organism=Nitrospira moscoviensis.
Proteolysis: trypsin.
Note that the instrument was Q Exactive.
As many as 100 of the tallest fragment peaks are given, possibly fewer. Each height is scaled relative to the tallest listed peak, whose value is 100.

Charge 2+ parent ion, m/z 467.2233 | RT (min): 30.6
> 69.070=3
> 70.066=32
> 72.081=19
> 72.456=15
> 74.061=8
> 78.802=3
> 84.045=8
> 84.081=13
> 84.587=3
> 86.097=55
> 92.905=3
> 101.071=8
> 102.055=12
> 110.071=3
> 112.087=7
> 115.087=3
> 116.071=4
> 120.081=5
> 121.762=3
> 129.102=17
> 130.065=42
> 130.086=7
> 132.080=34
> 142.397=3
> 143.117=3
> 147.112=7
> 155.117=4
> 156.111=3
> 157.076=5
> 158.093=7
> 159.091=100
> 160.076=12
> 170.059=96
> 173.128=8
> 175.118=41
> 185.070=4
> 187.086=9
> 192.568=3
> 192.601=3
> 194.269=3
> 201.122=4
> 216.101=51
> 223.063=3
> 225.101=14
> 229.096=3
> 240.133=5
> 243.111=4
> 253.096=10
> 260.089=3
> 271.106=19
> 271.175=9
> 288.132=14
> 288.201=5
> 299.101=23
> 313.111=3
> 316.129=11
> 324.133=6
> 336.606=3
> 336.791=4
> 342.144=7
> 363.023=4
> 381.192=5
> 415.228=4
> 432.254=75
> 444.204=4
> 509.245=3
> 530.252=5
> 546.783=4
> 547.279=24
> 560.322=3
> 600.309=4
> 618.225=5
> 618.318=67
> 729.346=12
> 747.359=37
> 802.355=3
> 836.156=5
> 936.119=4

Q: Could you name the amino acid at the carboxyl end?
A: R, arginine.

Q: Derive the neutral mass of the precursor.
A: With 1.00728 as the proton mass, (m/z − 1.00728) × 2 = 932.432 Da.

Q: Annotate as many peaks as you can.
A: y1+ +R = 175.118, y2+ +I = 288.201, y4+ +GS = 432.254, y5+ +D = 547.279, y6+ +A = 618.318, y7+ +E = 747.359, b2+ +WE = 316.129, y1-NH3+ = 158.093, y2-NH3+ = 271.175, y4-NH3+ = 415.228, y5-NH3+ = 530.252, y6-H2O+ = 600.309, y7-H2O+ = 729.346, a2+ = 288.132, int(SI-CO) = 173.128, int(SI) = 201.122, int(DGS) = 260.089, Imm-E-H2O = 84.045, Imm-L/I = 86.097, Imm-E = 102.055, Imm-R-NH3 = 112.087, Imm-W = 159.091

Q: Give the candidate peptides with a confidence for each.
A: WEADGSIR - 99%

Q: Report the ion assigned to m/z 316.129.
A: The signal at m/z 316.129 corresponds to b2+, namely the first 2 residues (WE), charge 1+.

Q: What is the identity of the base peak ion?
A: m/z: 159.091 | Ion: Imm-W | Description: the immonium ion of tryptophan

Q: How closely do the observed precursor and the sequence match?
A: theoretical_mz=467.2249; error=-3.4 ppm.